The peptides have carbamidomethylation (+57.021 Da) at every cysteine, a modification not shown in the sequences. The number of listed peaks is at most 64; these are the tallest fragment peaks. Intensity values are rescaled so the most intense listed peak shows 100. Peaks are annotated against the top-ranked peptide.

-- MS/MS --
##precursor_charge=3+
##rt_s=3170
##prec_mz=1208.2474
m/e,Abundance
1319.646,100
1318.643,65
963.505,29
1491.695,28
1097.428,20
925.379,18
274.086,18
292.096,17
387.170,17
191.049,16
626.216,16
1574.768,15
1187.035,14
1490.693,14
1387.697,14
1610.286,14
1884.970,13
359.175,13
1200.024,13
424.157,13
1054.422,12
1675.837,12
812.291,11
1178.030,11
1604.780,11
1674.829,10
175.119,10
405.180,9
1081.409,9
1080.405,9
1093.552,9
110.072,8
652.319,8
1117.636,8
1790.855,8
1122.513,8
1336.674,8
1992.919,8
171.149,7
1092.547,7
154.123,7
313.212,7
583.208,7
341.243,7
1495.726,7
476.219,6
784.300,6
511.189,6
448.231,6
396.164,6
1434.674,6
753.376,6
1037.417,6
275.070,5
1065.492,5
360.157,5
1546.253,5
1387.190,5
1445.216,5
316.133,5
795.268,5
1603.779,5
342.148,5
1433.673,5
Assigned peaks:
y(1)	175.119
y(9)	1117.636
y(14)	1674.829
y(16)	1884.970
y(23)(2+)	1336.674
y(24)(2+)	1387.190
b(1)	191.049
b(2)	292.096
b(3)	405.180
b(4)	476.219
b(2)-H2O	274.086
b(3)-H2O	387.170
b(21)-H2O(2+)	1122.513
b(22)-H2O(2+)	1187.035
imm. H	110.072
y(24)(2+) iso1	1387.697
y(14) iso1	1675.837
Sequences that fit: {"(+43.01)-M(+15.99)TIAGTTDTPTDVTHHPIPSEEDINFILNEVR": "40%", "other": "60%"}
Observed mass: 3621.720 Da

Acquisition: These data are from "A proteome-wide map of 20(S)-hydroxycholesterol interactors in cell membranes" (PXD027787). The sample material stems from Mus musculus. Digest: trypsin. Precursor fragmentation: HCD.